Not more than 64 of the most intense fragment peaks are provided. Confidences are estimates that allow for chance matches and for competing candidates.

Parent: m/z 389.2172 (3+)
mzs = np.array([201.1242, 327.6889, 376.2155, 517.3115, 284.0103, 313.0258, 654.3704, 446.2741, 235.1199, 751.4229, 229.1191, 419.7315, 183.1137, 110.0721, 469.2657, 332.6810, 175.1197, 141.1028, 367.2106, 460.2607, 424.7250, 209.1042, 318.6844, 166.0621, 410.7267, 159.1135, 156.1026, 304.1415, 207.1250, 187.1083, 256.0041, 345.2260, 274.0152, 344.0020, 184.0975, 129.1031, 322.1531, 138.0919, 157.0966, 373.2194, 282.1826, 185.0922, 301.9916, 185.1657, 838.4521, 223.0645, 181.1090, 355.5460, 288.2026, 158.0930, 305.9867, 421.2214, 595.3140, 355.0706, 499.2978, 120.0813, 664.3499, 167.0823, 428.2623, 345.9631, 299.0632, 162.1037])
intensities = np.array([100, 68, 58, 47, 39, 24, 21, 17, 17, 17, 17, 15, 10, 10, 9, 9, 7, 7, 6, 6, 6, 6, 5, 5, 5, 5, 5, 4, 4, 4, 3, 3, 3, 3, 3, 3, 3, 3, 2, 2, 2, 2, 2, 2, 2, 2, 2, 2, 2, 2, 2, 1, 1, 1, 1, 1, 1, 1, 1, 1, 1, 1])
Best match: N(+0.98)LVSPHATGIR (99%)
Modified residues: deamidation on N1; Elemental formula: C50H84N16O16; Monoisotopic mass: 1164.6251 Da; Share of listed intensity explained: 77%; Species: Homo sapiens; Observed mass: 1164.630 Da; Residues the ladder does not order: N1-L2
Peak identities:
- 110.0721: immonium H
- 157.0966: int. SP-CO
- 158.0930: y1-NH3+
- 159.1135: int. VS-CO
- 167.0823: int. SP-H2O
- 175.1197: y1+
- 181.1090: int. HA-CO
- 185.0922: int. SP
- 187.1083: int. VS
- 201.1242: a2+
- 207.1250: int. PH-CO
- 209.1042: int. HA
- 229.1191: b2+
- 235.1199: int. PH
- 288.2026: y2+
- 304.1415: int. SPH-H2O
- 318.6844: y6-H2O++
- 322.1531: int. SPH
- 327.6889: y6++
- 345.2260: y3+
- 367.2106: y7-H2O++
- 376.2155: y7++
- 410.7267: y8-H2O++
- 419.7315: y8++
- 421.2214: int. VSPH
- 428.2623: y4-H2O+
- 446.2741: y4+
- 460.2607: y9-H2O++
- 469.2657: y9++
- 499.2978: y5-H2O+
- 517.3115: y5+
- 654.3704: y6+
- 751.4229: y7+
- 838.4521: y8+

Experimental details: Organism(s): Homo sapiens. The peptide ions were fragmented by HCD.